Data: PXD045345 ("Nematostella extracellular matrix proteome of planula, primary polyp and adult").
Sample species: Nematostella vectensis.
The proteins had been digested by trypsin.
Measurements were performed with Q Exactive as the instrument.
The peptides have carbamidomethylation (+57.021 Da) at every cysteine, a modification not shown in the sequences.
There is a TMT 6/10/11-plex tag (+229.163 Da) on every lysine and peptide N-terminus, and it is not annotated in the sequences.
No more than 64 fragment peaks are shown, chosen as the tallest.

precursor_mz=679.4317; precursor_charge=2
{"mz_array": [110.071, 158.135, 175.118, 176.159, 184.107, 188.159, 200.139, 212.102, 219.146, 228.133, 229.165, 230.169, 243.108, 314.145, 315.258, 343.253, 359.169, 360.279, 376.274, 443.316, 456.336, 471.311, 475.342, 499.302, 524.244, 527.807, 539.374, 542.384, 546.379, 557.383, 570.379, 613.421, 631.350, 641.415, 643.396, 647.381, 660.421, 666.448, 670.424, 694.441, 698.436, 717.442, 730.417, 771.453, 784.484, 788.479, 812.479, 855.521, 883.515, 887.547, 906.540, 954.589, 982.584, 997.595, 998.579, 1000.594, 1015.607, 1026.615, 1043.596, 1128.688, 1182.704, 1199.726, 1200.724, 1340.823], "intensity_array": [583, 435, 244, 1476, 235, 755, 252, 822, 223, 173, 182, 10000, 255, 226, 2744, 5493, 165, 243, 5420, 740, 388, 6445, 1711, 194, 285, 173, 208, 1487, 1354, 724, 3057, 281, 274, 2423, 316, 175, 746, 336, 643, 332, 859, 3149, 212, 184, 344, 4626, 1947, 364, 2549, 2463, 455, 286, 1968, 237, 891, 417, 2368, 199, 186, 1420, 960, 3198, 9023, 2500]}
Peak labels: 376.274: y1, 475.342: y2, 546.379: y3, 660.421: y4, 717.442: y5, 788.479: y6, 887.547: y7, 1015.607: y8, 343.253: b1, 471.311: b2, 570.379: b3, 641.415: b4, 698.436: b5, 812.479: b6, 883.515: b7, 982.584: b8, 643.396: y4-NH3, 771.453: y6-NH3, 998.579: y8-NH3, 315.258: a1, 443.316: a2, 542.384: a3, 613.421: a4, 784.484: a6, 855.521: a7, 954.589: a8, 670.424: parent-H2O++, 200.139: internal QV-CO, 228.133: internal QV, 243.108: internal AGN, 314.145: internal AGNA, 230.169: intact tag
Ranked matches:
1. LQVAGNAVK (confident, 99%)
Chemical formula: C55[13C]8H110N14[15N]2O16
Theoretical neutral mass: 1356.8495 Da
Protein match: Talin (NEMVEDRAFT_v1g159935, A7RL15)
Location: 2475-2483
Taxon: Nematostella vectensis